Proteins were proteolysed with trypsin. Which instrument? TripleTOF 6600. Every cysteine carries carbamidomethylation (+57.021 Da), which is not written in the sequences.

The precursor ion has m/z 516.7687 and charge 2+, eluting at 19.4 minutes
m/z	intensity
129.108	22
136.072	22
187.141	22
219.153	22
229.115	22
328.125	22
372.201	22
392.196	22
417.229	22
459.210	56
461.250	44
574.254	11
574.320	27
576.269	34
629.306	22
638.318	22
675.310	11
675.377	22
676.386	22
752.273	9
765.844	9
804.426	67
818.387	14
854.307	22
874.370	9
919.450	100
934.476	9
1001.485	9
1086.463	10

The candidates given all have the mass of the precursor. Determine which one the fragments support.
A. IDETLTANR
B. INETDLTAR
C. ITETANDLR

IDETLTANR, labeled A.

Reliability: confident, 99%
Fragment ions:
919.45 y8
804.43 y7
459.21 b4
461.25 y4
574.32 y5
229.12 b2
675.38 y6